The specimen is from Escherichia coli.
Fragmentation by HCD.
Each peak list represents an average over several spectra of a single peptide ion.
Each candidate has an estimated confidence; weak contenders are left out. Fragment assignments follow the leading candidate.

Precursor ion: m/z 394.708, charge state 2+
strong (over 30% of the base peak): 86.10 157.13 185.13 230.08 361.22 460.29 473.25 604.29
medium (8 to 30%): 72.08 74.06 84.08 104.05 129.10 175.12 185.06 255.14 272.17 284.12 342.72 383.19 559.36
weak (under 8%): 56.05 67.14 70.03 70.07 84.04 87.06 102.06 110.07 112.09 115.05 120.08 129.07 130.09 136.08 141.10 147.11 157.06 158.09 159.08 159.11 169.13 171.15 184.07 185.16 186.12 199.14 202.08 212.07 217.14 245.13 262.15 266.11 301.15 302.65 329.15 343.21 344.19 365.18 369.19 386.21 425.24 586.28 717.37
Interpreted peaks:
- y1, 175.12
- y2, 272.17
- y3, 386.21
- y4, 473.25
- y5, 604.29
- y5++, 302.65
- y6, 717.37
- b2, 185.13
- y1-NH3, 158.09
- y2-NH3, 255.14
- y3-NH3, 369.19
- y5-H2O, 586.28
- a2, 157.13
- internal SN-H2O, 184.07
- internal SN, 202.08
- imm P, 70.07
- imm L/I, 86.10
- imm N, 87.06
- imm M, 104.05
- imm R-NH3, 112.09
Candidate sequences:
  ALMSNPR, probability 0.99
Molecular formula: C32H57N11O10S
Calculated mass: 787.4011 Da
Matched intensity: 56%
Bonds covered: 6 of 6
Protein match: High-affinity branched-chain amino acid transport ATP-binding protein LivF (livF, P22731)
Location: 151-157
Taxon: Escherichia coli